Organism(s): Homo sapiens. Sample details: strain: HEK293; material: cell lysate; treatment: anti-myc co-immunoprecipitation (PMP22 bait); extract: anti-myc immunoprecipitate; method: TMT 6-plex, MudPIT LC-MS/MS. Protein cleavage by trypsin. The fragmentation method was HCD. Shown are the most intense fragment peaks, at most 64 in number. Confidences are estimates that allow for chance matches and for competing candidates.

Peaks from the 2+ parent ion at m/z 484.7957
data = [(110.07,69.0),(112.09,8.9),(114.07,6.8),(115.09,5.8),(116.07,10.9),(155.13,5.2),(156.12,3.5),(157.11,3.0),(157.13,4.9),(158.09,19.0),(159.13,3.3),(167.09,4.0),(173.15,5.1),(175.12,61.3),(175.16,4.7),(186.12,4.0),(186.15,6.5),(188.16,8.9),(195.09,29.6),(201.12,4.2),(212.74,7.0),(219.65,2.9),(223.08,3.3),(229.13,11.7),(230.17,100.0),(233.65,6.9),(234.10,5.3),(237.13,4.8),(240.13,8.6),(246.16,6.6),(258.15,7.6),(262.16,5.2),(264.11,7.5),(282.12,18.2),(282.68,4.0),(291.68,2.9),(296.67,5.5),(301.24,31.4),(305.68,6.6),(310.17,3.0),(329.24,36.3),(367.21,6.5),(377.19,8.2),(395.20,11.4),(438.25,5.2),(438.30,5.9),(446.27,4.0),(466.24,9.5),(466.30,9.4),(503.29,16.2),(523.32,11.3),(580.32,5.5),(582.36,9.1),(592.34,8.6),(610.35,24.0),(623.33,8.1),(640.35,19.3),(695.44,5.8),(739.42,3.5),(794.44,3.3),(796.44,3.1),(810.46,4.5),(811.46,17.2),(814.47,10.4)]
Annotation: 110.07 Imm-H, 112.09 Imm-R-NH3, 157.11 y1-H2O, 158.09 y1-NH3, 167.09 int(HG-CO), 175.12 y1, 195.09 int(HG), 201.12 int(SL), 229.13 y2-NH3, 230.17 cleaved tag, 240.13 int(GSL-H2O), 246.16 y2, 258.15 int(GSL), 264.11 int(HGS-H2O), 282.12 int(HGS), 296.67 b4-H2O 2+, 301.24 a1, 305.68 b4 2+, 329.24 b1, 395.20 int(HGSL), 438.30 a2, 446.27 y4, 466.30 b2, 503.29 y5, 523.32 b3, 582.36 a4, 592.34 b4-H2O, 610.35 b4, 623.33 y6-NH3, 640.35 y6
Sequences that fit:
1. (tmt)-VHGSLAR (99%)
Chemical formula: C39[13C]4H74N13[15N]O11 | Calculated monoisotopic mass: 967.5766 Da | Precursor mass error: +0.3 ppm | Share of listed intensity explained: 74% | Protein: Ubiquitin-like FUBI-ribosomal protein eS30 fusion protein (FAU, P62861) | Taxon: Homo sapiens | Observed mass: 967.577 Da | Residues whose order the peaks leave open: none